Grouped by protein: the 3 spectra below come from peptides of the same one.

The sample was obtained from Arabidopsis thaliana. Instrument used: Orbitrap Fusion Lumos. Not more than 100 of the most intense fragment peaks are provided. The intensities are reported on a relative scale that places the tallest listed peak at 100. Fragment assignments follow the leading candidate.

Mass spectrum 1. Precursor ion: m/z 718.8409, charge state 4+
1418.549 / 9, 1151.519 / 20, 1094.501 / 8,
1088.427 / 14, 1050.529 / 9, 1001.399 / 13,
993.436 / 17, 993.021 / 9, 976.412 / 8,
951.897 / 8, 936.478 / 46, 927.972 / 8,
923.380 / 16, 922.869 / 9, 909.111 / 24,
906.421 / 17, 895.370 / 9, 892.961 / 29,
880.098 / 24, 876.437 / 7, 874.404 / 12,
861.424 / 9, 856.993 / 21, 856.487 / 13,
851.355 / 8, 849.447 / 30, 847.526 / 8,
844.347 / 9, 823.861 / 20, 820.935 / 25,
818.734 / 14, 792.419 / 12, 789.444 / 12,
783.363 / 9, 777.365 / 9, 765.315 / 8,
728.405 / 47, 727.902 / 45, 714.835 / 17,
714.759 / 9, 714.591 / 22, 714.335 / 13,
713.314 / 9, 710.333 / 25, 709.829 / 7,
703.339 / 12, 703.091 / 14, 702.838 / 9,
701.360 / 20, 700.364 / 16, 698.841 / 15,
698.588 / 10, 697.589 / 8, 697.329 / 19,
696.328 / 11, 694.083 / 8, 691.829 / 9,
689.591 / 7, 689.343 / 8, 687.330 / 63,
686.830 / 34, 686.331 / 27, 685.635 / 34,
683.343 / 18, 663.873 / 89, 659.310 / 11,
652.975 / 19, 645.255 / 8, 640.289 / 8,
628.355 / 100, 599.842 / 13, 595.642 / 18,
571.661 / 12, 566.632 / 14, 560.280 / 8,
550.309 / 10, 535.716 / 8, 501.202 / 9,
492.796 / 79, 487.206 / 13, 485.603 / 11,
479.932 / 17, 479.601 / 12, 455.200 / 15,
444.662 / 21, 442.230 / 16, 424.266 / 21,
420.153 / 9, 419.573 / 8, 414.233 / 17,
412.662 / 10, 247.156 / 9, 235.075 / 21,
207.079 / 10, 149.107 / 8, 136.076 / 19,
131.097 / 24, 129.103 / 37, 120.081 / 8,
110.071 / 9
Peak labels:
110.07,H immonium
207.08,a2
235.08,b2
420.15,b4
424.27,y7^2+
444.66,b8^2+
485.60,y13^3+
492.80,y8^2+
501.20,b9^2+
535.72,b10-18^2+
550.31,y9^2+
566.63,y16^3+
595.64,y17^3+
599.84,y10^2+
628.36,y11^2+
645.26,b13^2+
663.87,y12^2+
702.84,p-64^4+
703.09,p-64^4+ iso1
703.34,p-64^4+ iso2
714.34,p-18^4+
714.59,p-18^4+ iso1
714.84,p-18^4+ iso2
727.90,y13^2+
728.41,y13^2+ iso1
792.42,y14^2+
820.94,y15^2+
847.53,y7
849.45,y16^2+
880.10,y25^3+
892.96,y17^2+
909.11,y26^3+
927.97,y18-17^2+
936.48,y18^2+
993.02,y19^2+
1001.40,b9
1050.53,y20^2+
1088.43,b10
1418.55,b14
Interpretation: M[Oxidation]SGQESHDISSGGEQAGVDHPPPRKPR
Match probability: 99%
Close rivals: none close

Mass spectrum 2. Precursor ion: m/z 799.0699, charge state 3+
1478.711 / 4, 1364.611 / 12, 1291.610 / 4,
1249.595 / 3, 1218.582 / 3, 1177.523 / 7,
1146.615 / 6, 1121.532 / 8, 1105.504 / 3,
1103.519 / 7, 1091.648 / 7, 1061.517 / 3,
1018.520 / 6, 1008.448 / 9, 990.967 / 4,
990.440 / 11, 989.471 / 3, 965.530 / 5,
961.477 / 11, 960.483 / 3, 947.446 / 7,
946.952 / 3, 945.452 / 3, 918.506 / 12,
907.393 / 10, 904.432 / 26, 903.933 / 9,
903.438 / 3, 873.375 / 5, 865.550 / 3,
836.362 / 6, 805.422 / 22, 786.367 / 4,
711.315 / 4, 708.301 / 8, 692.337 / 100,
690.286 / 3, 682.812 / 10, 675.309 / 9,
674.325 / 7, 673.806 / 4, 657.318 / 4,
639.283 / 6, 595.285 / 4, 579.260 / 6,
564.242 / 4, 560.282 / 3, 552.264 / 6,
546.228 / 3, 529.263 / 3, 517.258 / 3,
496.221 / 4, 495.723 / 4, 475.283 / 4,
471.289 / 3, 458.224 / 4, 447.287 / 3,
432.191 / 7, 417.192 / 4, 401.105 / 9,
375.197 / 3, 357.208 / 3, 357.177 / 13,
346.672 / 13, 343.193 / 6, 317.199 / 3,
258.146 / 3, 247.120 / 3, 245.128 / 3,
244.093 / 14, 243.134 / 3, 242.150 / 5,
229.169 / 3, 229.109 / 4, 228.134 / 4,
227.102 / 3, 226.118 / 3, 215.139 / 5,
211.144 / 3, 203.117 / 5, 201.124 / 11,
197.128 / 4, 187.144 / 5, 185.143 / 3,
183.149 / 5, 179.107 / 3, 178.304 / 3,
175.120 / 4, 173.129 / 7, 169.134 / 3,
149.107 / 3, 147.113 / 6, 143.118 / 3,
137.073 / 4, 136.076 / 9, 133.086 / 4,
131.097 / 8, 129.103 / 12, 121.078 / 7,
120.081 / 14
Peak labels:
120.08,F immonium
129.10,a2
136.08,Y immonium
147.11,y1
183.15,internal IP-28
187.14,internal TL-28
197.13,internal TL-18
211.14,internal IP
215.14,internal TL
242.15,internal LQ
244.09,internal QD
343.19,internal TLQ
346.67,y6^2+
357.18,internal LQD
375.20,y3
432.19,b4
458.22,internal TLQD
546.23,internal PGYNN
579.26,b5
595.29,y5
675.31,y6-17
690.29,b6-18
692.34,y6
708.30,b6
805.42,y7
836.36,b7
907.39,b8
918.51,y8
990.44,b9-18
1008.45,b9
1103.52,b10-18
1121.53,b10
1146.62,y10
1249.60,b11
1364.61,b12
Interpretation: VGM[Oxidation]QFEQATLQDLLIPGYNNK
Match probability: 99%
Close rivals: none close

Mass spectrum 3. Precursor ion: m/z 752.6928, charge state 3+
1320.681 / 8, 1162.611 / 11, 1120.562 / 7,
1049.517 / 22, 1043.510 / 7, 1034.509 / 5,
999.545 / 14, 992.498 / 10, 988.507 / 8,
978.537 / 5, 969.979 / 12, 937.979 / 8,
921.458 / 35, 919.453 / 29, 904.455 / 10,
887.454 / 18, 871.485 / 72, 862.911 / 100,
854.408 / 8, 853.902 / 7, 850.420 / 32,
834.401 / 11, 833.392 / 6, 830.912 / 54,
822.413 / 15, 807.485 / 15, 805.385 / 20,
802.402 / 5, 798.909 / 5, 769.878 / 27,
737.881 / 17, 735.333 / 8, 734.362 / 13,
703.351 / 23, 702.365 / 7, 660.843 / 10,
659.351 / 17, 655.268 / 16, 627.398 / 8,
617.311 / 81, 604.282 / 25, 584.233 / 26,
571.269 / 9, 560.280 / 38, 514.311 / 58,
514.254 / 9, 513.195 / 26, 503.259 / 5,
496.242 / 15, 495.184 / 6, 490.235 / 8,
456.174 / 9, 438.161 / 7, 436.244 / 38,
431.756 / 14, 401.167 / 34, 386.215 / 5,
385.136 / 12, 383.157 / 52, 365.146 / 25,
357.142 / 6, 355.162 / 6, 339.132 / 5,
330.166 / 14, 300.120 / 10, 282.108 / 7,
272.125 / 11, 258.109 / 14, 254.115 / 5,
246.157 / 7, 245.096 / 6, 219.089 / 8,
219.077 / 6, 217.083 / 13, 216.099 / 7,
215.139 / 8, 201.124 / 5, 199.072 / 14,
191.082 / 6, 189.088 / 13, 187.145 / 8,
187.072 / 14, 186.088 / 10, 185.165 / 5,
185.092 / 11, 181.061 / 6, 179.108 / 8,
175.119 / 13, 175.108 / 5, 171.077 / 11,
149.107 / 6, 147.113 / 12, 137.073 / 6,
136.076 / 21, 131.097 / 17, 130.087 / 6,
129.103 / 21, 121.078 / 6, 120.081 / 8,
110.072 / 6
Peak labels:
129.10,y1-18
130.09,y1-17
136.08,Y immonium
147.11,y1
189.09,a2
199.07,b2-18
217.08,b2
258.11,internal GEA
300.12,b3-18
401.17,b4-18
436.24,y7^2+
490.24,internal TYQP
514.25,b5-18
514.31,y4
571.27,b6-18
627.40,y5
660.84,y11^2+
702.37,y12-64^2+
734.36,y12^2+
737.88,y13-64^2+
769.88,y13^2+
802.40,y14-64^2+
807.49,y7-64
830.91,y15-64^2+
834.40,y14^2+
853.90,y15-18^2+
854.41,y15-18^2+ iso1
862.91,y15^2+
871.49,y7
887.45,y16-64^2+
919.45,y16^2+
937.98,y17-64^2+
969.98,y17^2+
999.55,y8
1162.61,y9
1320.68,y11
Interpretation: ESTTLGEAM[Oxidation]GTYQPM[Oxidation]IPNRK
Match probability: 99%
Close rivals: none close

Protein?
Root phototropism protein 3 (RPT3, Q9FMF5).

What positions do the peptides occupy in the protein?
VGMQFEQATLQDLLIPGYNNK (420-440), ESTTLGEAMGTYQPMIPNRK (617-636), MSGQESHDISSGGEQAGVDHPPPRKPR (713-739).

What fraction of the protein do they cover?
9% of the protein: 68 of 746 residues.